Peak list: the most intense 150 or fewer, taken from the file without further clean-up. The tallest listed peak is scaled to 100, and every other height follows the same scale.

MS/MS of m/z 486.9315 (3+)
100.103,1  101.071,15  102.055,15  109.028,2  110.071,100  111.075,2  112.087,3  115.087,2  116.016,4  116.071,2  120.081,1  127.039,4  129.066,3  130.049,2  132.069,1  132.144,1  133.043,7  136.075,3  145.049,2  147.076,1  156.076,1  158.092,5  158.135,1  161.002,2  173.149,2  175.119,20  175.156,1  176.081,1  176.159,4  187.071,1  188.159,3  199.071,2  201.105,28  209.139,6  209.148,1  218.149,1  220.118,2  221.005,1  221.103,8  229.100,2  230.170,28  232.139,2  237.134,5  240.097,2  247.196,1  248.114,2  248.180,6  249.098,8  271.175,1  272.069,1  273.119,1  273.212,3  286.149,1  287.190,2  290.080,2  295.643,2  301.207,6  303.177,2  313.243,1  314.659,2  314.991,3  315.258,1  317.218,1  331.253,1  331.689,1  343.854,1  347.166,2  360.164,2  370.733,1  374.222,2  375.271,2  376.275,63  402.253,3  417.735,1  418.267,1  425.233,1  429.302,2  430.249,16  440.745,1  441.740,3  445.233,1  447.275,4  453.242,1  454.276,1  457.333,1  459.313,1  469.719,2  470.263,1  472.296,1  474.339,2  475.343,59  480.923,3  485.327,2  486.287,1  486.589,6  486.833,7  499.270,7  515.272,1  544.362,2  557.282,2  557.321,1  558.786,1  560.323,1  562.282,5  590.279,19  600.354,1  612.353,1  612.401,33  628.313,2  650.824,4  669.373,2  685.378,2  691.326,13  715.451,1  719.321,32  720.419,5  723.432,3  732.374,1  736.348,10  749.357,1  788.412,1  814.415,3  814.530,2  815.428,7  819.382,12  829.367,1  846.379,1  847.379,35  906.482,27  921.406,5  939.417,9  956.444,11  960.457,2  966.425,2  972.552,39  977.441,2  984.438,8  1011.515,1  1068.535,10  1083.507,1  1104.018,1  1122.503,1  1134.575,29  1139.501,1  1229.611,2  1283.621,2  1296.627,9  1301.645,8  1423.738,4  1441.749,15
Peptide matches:
1) (tmt)-AEC(cam)EQHVK(tmt) (0.99)
Mods: a TMT 6/10/11-plex tag on the N-terminus, carbamidomethylation on C3 and a TMT 6/10/11-plex tag on K8; Monoisotopic mass: 1457.7702 Da; Matched intensity: 55%; Bonds covered: 7 of 7; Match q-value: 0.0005; Protein: Cullin N-terminal domain-containing protein (NEMVEDRAFT_v1g90580, A7RQY8); Protein positions: 68-75; Protein's organism: Nematostella vectensis; Measured neutral mass: 1457.773 Da; Order not fixed by the main ion series: none
Peak labels: 376.275 is y1, 475.343 is y2, 612.401 is y3, 370.733 is y4^2, 515.272 is y6^2, 301.207 is b1, 430.249 is b2, 590.279 is b3, 719.321 is b4, 847.379 is b5, 984.438 is b6, 1083.507 is b7, 457.333 is y2-H2O, 723.432 is y4-NH3, 1011.515 is y6-H2O, 829.367 is b5-H2O, 966.425 is b6-H2O, 273.212 is a1, 402.253 is a2, 562.282 is a3, 691.326 is a4, 819.382 is a5, 956.444 is a6, 480.923 is precursor-H2O^3, 209.139 is int(HV-CO), 237.134 is int(HV), 272.069 is int(EC(cam)-H2O), 290.080 is int(EC(cam)), 101.071 is Imm-Q, 102.055 is Imm-E, 110.071 is Imm-H, 133.043 is Imm-C(cam), 230.170 is intact tag, 111.075 is Imm-H isotope

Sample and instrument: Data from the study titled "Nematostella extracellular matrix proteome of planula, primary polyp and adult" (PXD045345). Species of origin: Nematostella vectensis. The proteins were cleaved with trypsin. The instrument used was Q Exactive.